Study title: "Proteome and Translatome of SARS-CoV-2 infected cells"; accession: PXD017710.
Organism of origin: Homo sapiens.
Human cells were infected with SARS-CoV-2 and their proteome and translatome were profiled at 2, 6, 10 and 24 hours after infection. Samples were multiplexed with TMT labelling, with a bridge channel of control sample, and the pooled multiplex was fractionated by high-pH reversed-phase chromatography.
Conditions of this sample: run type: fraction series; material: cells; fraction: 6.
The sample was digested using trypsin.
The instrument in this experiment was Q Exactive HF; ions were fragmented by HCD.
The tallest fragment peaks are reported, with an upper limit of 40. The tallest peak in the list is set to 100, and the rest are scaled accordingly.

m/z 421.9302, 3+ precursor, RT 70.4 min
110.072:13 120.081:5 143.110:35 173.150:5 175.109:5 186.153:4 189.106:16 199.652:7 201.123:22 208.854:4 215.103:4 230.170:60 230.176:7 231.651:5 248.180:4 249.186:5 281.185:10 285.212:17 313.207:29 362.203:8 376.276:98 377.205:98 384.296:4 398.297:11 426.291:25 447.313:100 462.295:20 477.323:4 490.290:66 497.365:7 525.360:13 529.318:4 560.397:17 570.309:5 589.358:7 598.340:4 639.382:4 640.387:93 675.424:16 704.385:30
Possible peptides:
#1 (tmt)-M(ox)LVDLAK(tmt) (99%)
PTMs: a TMT 6/10/11-plex tag on the N-terminus, oxidation on M1 and a TMT 6/10/11-plex tag on K7 | Formula: C51[13C]8H104N10[15N]2O15S | From protein: Glucose-6-phosphate isomerase (GPI, P06744) | Organism: Homo sapiens | Precursor neutral mass: 1262.769 Da | Order not fixed by the main ion series: none
Annotation: VD internal 215.103 | intact tag 230.170 | y1 376.276 | b1 377.205 | b2-CH4SO 426.291 | y2 447.313 | a2 462.295 | b2 490.290 | b3-CH4SO 525.360 | y3 560.397 | b3 589.358 | b4-CH4SO 640.387 | y4 675.424 | b4 704.385